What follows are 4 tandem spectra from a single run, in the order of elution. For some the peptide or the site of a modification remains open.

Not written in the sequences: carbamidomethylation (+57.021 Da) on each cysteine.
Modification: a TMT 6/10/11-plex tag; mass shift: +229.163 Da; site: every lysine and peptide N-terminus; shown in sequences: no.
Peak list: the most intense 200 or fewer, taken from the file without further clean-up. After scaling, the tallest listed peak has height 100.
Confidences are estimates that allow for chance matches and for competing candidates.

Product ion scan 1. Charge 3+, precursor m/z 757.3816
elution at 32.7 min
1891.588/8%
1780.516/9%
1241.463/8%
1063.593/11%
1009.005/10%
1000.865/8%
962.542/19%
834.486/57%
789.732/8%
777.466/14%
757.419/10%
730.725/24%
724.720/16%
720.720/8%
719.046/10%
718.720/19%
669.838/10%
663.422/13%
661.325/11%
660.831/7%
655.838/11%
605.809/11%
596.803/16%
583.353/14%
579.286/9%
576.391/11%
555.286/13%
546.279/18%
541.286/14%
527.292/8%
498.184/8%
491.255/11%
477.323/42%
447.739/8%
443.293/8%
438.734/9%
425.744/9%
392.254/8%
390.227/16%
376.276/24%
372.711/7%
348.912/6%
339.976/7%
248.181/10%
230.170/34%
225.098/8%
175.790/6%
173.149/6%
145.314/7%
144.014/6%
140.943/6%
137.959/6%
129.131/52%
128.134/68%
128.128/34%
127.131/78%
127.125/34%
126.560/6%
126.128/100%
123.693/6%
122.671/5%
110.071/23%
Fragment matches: [(376.276, "y1"), (477.323, "y2"), (576.391, "y3"), (663.422, "y4"), (777.466, "y6"), (834.486, "y7"), (962.542, "y8"), (1063.593, "y9"), (443.293, "b2"), (583.353, "b4-H2O"), (447.739, "b7-H3PO4²⁺"), (491.255, "b8-H3PO4²⁺"), (555.286, "b9-H3PO4²⁺"), (605.809, "b10-H3PO4²⁺"), (669.838, "b11-H3PO4²⁺"), (724.720, "p-H3PO4³⁺"), (225.098, "internal-SH"), (110.071, "Imm-H"), (230.170, "whole tag"), (126.128, "reporter"), (127.125, "reporter"), (127.131, "reporter"), (128.128, "reporter"), (128.134, "reporter"), (129.131, "reporter")]
Peptide call: GRASSHS[Phospho]SQTQGGGSVTK
Estimated probability: 40%
Alternative assignments: GRAS[Phospho]SHSSQTQGGGSVTK - 35%; GRASS[Phospho]HSSQTQGGGSVTK - 20%
The fragments leave the site open.

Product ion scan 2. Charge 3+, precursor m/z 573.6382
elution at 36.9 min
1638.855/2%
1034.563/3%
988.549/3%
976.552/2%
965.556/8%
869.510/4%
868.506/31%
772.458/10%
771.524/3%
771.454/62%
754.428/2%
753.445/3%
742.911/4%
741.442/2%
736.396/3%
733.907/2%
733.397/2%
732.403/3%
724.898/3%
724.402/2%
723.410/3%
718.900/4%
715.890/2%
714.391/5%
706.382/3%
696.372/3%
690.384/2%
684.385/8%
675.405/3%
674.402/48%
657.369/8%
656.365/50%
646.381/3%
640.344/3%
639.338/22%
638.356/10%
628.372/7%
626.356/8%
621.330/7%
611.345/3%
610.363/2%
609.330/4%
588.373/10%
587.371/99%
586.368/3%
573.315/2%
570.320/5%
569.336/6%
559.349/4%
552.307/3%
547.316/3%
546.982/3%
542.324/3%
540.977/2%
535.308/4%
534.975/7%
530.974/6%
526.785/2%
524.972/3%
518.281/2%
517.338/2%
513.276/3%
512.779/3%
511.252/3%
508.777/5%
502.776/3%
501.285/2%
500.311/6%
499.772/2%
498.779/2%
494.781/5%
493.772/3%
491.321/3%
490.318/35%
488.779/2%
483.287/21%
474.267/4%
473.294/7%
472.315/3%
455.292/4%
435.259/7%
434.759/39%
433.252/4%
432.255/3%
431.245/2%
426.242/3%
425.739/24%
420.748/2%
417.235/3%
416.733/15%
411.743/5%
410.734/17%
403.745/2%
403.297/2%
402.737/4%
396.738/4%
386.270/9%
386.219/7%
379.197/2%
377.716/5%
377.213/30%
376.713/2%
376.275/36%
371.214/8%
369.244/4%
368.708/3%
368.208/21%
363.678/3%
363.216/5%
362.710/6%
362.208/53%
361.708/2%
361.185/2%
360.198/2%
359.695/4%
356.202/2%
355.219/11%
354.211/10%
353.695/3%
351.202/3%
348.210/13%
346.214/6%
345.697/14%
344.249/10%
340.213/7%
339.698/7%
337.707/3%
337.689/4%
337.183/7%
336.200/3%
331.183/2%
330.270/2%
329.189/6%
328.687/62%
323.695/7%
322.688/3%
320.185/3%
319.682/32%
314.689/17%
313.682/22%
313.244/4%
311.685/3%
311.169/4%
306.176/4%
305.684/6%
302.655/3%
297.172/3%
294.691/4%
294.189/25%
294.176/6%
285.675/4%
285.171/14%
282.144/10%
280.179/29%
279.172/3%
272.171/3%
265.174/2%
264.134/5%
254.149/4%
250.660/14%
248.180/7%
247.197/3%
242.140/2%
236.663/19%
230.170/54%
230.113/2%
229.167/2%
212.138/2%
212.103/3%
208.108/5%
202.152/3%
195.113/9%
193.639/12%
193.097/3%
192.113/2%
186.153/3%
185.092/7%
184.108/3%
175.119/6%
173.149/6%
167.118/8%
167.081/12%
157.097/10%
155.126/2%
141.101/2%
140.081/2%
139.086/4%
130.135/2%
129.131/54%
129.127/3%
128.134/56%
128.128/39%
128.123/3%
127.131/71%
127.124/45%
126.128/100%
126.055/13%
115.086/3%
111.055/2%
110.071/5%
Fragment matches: [(376.275, "y1"), (490.318, "y2"), (587.371, "y3"), (294.189, "y3²⁺"), (674.402, "y4"), (337.707, "y4²⁺"), (771.454, "y5"), (868.506, "y6"), (434.759, "y6²⁺"), (965.556, "y7"), (483.287, "y7²⁺"), (386.270, "b1"), (193.639, "b1²⁺"), (500.311, "b2"), (250.660, "b2²⁺"), (294.176, "b3²⁺"), (473.294, "y2-NH3"), (753.445, "y5-H2O"), (754.428, "y5-NH3"), (569.336, "b3-H2O"), (570.320, "b3-NH3"), (285.171, "b3-H2O²⁺"), (656.365, "b4-H3PO4"), (328.687, "b4-H3PO4²⁺"), (377.213, "b5-H3PO4²⁺"), (425.739, "b6-H3PO4²⁺"), (474.267, "b7-H3PO4²⁺"), (1034.563, "b8-H3PO4"), (472.315, "a2"), (559.349, "a3"), (540.977, "p-H3PO4³⁺"), (157.097, "internal-PS-CO"), (167.081, "internal-PS-H2O"), (167.118, "internal-PP-CO"), (184.108, "internal-PN-CO"), (185.092, "internal-PS"), (195.113, "internal-PP"), (212.103, "internal-PN"), (264.134, "internal-PPS-H2O"), (282.144, "internal-PPS"), (379.197, "internal-PPPS"), (230.170, "whole tag"), (126.128, "reporter"), (127.124, "reporter"), (127.131, "reporter"), (128.123, "reporter"), (128.128, "reporter"), (128.134, "reporter"), (129.127, "reporter"), (129.131, "reporter"), (130.135, "reporter"), (285.675, "b3-H2O²⁺+i"), (294.691, "y3²⁺+i"), (329.189, "b4-H3PO4²⁺+i"), (377.716, "b5-H3PO4²⁺+i"), (426.242, "b6-H3PO4²⁺+i"), (435.259, "y6²⁺+i"), (491.321, "y2+i"), (588.373, "y3+i"), (657.369, "b4-H3PO4+i"), (675.405, "y4+i"), (772.458, "y5+i"), (869.510, "y6+i")]
Peptide call: RNSS[Phospho]PPPSPNK
Estimated probability: 90%
Alternative assignments: RNS[Phospho]SPPPSPNK - 10%
The fragments leave the site open.
Calculated monoisotopic mass: 1717.8918 Da
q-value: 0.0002

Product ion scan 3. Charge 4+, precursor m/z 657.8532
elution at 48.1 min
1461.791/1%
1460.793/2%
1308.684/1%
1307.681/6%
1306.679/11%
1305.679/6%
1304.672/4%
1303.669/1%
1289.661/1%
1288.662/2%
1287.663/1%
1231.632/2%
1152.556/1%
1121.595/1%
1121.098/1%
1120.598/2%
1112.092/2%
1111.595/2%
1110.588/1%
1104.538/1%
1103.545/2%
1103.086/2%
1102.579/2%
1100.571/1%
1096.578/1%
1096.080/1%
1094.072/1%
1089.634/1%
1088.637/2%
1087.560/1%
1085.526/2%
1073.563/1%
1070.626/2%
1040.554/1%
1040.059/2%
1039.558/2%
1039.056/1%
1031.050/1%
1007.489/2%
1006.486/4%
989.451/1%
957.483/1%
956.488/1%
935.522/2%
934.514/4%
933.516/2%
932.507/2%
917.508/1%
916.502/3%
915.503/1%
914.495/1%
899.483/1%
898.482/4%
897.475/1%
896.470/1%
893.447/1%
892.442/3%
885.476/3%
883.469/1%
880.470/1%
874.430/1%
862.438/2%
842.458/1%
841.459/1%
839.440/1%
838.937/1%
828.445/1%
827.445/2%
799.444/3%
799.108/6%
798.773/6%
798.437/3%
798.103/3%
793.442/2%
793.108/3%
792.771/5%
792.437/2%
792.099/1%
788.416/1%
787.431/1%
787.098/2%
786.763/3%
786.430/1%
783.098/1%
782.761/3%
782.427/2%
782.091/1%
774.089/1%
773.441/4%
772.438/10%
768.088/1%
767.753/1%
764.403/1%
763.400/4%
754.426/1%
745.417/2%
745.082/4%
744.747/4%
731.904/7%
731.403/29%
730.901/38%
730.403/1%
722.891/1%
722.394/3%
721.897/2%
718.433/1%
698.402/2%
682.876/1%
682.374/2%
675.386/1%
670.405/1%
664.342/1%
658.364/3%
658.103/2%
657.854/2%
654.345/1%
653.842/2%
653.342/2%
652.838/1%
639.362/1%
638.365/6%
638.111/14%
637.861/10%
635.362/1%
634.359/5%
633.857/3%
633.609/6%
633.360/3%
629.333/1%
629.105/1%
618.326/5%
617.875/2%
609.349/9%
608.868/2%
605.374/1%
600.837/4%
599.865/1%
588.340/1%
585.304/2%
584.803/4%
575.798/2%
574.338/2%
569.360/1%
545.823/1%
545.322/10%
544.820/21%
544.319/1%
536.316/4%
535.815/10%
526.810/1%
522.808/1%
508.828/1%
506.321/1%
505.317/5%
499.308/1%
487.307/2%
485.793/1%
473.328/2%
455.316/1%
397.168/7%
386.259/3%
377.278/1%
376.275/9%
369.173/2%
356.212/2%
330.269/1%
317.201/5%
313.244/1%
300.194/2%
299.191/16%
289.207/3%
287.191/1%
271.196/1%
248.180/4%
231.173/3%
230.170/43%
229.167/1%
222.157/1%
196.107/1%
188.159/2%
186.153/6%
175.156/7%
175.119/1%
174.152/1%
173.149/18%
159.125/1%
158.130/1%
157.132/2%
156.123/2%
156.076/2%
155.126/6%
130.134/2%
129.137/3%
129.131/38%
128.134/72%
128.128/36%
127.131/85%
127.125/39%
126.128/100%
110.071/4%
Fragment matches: [(376.275, "y1"), (505.317, "y2"), (634.359, "y3"), (763.400, "y4"), (892.442, "y5"), (1006.486, "y6"), (682.374, "y7²⁺"), (1460.793, "y8"), (730.901, "y8²⁺"), (788.416, "y9²⁺"), (838.937, "y10²⁺"), (744.747, "y13³⁺"), (397.168, "b1"), (584.803, "b6²⁺"), (487.307, "y2-H2O"), (874.430, "y5-H2O"), (989.451, "y6-NH3"), (721.897, "y8-H2O²⁺"), (722.394, "y8-NH3²⁺"), (934.514, "b4-H2O"), (1070.626, "b6-H3PO4"), (535.815, "b6-H3PO4²⁺"), (575.798, "b6-H2O²⁺"), (369.173, "a1"), (633.360, "p-H3PO4⁴⁺"), (657.854, "p⁴⁺"), (569.360, "internal-PKN"), (574.338, "internal-KTD"), (675.386, "internal-TKTD"), (698.402, "internal-PKNE"), (772.438, "internal-PTKTD"), (827.445, "internal-PKNEE"), (956.488, "internal-PKNEEE"), (230.170, "whole tag"), (126.128, "reporter"), (127.125, "reporter"), (127.131, "reporter"), (128.128, "reporter"), (128.134, "reporter"), (129.131, "reporter"), (129.137, "reporter"), (130.134, "reporter"), (231.173, "whole tag+i"), (377.278, "y1+i"), (506.321, "y2+i"), (536.316, "b6-H3PO4²⁺+i"), (585.304, "b6²⁺+i"), (633.609, "p-H3PO4⁴⁺+i"), (633.857, "p-H3PO4⁴⁺+2i"), (635.362, "y3+i"), (658.103, "p⁴⁺+i"), (682.876, "y7²⁺+i"), (722.891, "y8-NH3²⁺+i"), (731.403, "y8²⁺+i"), (731.904, "y8²⁺+2i"), (745.082, "y13³⁺+i"), (745.417, "y13³⁺+2i"), (764.403, "y4+i"), (773.441, "internal-PTKTD+i"), (828.445, "internal-PKNEE+i"), (839.440, "y10²⁺+i"), (893.447, "y5+i"), (935.522, "b4-H2O+i"), (957.483, "internal-PKNEEE+i"), (1007.489, "y6+i"), (1461.791, "y8+i")]
Peptide call: S[Phospho]PTKTDPKNEEEEK
Estimated probability: 95%
Calculated monoisotopic mass: 2627.3867 Da
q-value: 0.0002

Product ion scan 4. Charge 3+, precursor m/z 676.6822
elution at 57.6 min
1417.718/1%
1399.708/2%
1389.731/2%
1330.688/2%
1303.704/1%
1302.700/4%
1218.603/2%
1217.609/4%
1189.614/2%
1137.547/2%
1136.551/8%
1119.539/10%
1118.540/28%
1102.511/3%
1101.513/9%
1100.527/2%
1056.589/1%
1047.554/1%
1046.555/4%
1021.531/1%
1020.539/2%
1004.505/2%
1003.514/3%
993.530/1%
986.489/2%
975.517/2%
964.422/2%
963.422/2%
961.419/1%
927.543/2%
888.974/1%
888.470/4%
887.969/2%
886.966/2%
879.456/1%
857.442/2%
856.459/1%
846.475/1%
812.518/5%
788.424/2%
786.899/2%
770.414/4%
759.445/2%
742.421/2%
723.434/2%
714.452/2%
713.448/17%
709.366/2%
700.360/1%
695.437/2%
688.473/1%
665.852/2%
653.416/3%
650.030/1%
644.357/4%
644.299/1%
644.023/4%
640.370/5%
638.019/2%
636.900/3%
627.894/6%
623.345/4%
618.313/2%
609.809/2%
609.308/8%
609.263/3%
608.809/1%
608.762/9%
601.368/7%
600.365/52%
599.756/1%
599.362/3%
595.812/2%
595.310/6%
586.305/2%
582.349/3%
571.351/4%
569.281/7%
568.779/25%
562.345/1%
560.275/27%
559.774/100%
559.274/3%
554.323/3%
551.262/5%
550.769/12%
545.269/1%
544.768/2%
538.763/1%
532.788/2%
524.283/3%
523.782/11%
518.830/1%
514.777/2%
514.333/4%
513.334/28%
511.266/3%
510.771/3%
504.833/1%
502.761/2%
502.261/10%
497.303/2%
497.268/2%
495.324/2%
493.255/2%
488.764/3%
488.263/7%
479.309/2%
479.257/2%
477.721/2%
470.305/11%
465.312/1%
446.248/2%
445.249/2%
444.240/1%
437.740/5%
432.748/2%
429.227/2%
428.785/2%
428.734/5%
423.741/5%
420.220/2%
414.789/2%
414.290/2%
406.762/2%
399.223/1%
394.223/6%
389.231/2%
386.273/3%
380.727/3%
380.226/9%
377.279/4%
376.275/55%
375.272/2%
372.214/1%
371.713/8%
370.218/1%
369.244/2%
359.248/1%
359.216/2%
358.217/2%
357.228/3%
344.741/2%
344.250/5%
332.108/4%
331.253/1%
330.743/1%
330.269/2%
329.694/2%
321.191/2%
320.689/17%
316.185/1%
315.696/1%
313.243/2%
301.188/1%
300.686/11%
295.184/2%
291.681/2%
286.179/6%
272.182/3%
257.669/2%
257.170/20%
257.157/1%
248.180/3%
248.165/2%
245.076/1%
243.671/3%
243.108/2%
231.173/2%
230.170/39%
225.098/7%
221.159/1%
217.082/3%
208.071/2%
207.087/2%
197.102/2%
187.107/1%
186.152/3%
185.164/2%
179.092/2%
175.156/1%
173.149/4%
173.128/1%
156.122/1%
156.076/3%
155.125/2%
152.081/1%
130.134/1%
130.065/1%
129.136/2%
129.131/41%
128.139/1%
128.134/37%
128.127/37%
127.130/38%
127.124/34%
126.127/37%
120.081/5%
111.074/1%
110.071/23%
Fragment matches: [(376.275, "y1"), (513.334, "y2"), (257.170, "y2²⁺"), (600.365, "y3"), (300.686, "y3²⁺"), (713.448, "y4"), (357.228, "y4²⁺"), (812.518, "y5"), (406.762, "y5²⁺"), (927.543, "y6"), (1056.589, "y7"), (386.273, "b1"), (571.351, "b3"), (286.179, "b3²⁺"), (608.762, "b8²⁺"), (359.248, "y1-NH3"), (495.324, "y2-H2O"), (582.349, "y3-H2O"), (291.681, "y3-H2O²⁺"), (695.437, "y4-H2O"), (497.303, "b2-NH3"), (554.323, "b3-NH3"), (640.370, "b4-H3PO4"), (320.689, "b4-H3PO4²⁺"), (394.223, "b5-H3PO4²⁺"), (437.740, "b6-H3PO4²⁺"), (477.721, "b6-H2O²⁺"), (1003.514, "b7-H3PO4"), (502.261, "b7-H3PO4²⁺"), (1118.540, "b8-H3PO4"), (559.774, "b8-H3PO4²⁺"), (599.756, "b8-H2O²⁺"), (1217.609, "b9-H3PO4"), (609.308, "b9-H3PO4²⁺"), (1330.688, "b10-H3PO4"), (665.852, "b10-H3PO4²⁺"), (1417.718, "b11-H3PO4"), (709.366, "b11-H3PO4²⁺"), (644.023, "p-H3PO4³⁺"), (197.102, "internal-SH-CO"), (207.087, "internal-SH-H2O"), (217.082, "internal-SE"), (225.098, "internal-SH"), (245.076, "internal-ED"), (332.108, "internal-SED"), (110.071, "Imm-H"), (120.081, "Imm-F"), (230.170, "whole tag"), (126.127, "reporter"), (127.124, "reporter"), (127.130, "reporter"), (128.127, "reporter"), (128.134, "reporter"), (128.139, "reporter"), (129.131, "reporter"), (129.136, "reporter"), (130.134, "reporter"), (111.074, "Imm-H+i"), (231.173, "whole tag+i"), (257.669, "y2²⁺+i"), (301.188, "y3²⁺+i"), (321.191, "b4-H3PO4²⁺+i"), (377.279, "y1+i"), (502.761, "b7-H3PO4²⁺+i"), (514.333, "y2+i"), (560.275, "b8-H3PO4²⁺+i"), (601.368, "y3+i"), (609.263, "b8²⁺+i"), (609.809, "b9-H3PO4²⁺+i"), (644.357, "p-H3PO4³⁺+i"), (714.452, "y4+i"), (1119.539, "b8-H3PO4+i"), (1218.603, "b9-H3PO4+i")]
Peptide call: RQGS[Phospho]FSEDVISHK
Estimated probability: 99%
Calculated monoisotopic mass: 2027.0243 Da

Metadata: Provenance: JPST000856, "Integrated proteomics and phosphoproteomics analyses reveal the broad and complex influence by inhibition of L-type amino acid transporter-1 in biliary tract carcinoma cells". Sample organism: Homo sapiens. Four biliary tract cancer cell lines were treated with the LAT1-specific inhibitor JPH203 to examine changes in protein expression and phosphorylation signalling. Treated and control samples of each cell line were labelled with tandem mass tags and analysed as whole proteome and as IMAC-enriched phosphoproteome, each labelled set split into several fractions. Recorded for this sample: strain: HuCCT1; material: biliary tract cancer cells; extract: IMAC phosphopeptide enrichment. Protease used: trypsin. Tandem mass spectra were obtained on Q Exactive.